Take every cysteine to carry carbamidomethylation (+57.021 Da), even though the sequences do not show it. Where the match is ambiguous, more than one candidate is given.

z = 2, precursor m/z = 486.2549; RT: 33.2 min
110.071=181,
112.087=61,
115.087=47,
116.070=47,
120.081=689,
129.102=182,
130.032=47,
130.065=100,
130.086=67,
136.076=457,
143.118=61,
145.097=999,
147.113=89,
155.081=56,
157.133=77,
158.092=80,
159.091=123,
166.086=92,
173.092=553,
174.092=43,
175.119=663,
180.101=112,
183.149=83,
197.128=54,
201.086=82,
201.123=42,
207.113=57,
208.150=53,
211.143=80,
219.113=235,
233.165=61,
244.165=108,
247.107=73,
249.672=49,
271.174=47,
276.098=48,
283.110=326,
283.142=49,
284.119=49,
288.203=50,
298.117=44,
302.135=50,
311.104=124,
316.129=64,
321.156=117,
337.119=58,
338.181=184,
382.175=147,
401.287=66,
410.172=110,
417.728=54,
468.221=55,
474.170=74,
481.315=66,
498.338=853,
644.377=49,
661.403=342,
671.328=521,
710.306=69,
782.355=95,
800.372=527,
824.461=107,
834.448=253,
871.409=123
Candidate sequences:
#1 M[+15.9949]YYPLIR (99%)
PTMs: oxidation on M1; Molecular formula: C46H70N10O11S; Calculated monoisotopic mass: 970.4946 Da; Precursor error: +0.6 ppm; Intensity explained: 34%; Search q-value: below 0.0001
Fragment assignments: [(498.338, "y4+"), (175.119, "y1+"), (136.076, "immonium Y"), (661.403, "y5+"), (283.110, "a2+"), (311.104, "b2+"), (410.172, "b3-CH4SO+"), (824.461, "y6+"), (158.092, "y1-NH3+"), (474.170, "b3+"), (247.107, "b2-CH4SO+"), (401.287, "y3+"), (481.315, "y4-NH3+"), (112.087, "immonium R-NH3"), (288.203, "y2+"), (644.377, "y5-NH3+"), (249.672, "y4++"), (271.174, "y2-NH3+")]

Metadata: Proteins were proteolysed with trypsin. Data were collected with HCD fragmentation on Q Exactive.